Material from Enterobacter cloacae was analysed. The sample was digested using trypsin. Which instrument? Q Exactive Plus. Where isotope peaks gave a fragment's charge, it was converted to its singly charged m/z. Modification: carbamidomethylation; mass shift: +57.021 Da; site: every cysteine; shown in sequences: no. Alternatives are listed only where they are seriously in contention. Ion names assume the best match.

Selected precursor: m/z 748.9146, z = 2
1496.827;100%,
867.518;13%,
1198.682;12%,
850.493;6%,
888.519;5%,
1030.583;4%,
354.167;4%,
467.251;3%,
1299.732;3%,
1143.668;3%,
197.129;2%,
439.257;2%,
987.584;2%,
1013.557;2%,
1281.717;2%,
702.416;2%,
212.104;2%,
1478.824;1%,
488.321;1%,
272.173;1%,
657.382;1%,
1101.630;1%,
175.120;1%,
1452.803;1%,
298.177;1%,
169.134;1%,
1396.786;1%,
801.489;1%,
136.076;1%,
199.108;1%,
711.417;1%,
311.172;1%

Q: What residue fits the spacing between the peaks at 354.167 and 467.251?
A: A gap of 113.084 fits leucine or isoleucine (L/I), residue mass 113.084.

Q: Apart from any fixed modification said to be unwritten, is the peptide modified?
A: Yes. Modification(s): cyclisation to pyroglutamate on the N-terminus.

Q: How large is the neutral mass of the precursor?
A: It comes to 1495.815 Da, via (m/z − 1.00728) × 2.

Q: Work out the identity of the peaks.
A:
m/z 175.12: y1 +R
m/z 272.17: y2 +P
m/z 657.38: y6
m/z 867.52: y8 +PI
m/z 1030.58: y9 +Y
m/z 1143.67: y10 +I
m/z 354.17: b3 +[-17.0265]-QIE
m/z 467.25: b4 +I
m/z 850.49: y8-NH3
m/z 1013.56: y9-NH3
m/z 197.13: a2
m/z 439.26: a4
m/z 1496.83: parent
m/z 136.08: immonium Y

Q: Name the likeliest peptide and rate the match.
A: [-17.0265]-QIEIYPIAGTRPR [very strong]

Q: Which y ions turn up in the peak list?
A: y1, y2, y6, y8, y9 and y10.